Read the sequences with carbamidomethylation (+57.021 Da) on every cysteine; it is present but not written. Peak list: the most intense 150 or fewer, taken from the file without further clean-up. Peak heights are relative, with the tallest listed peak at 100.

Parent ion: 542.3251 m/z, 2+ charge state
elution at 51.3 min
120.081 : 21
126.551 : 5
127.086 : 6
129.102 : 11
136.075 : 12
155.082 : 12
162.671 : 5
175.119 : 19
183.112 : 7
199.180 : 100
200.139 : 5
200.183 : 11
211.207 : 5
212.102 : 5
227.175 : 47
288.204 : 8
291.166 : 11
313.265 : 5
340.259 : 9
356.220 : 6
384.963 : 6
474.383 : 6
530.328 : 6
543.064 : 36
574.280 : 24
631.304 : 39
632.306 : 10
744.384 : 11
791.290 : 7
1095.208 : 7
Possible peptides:
1) LLLLGPGESGK | secure
Modifications: none | Molecular formula: C49H86N12O15 | Calculated mass: 1082.6336 Da | Bond coverage: 5 of 10 | Protein: Guanine nucleotide-binding protein subunit alpha-15 (GNA15, P30679) | Protein's organism: Homo sapiens | Precursor neutral mass: 1082.636 Da
Marked peaks:
127.086 GP-CO internal
129.102 y1-H2O
155.082 GP internal
199.180 a2
200.183 a2 iso1
212.102 GPG internal
227.175 b2
291.166 y3
340.259 b3
574.280 y6
631.304 y7
632.306 y7 iso1
744.384 y8

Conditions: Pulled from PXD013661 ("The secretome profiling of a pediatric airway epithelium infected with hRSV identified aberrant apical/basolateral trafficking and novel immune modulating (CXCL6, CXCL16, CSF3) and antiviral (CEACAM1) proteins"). Biological source: Homo sapiens. The sample: material: well-differentiated pediatric bronchial epithelial cell culture secretome; time: 96 hours post-infection. Protease: trypsin. Instrument: Q Exactive; fragmentation: HCD.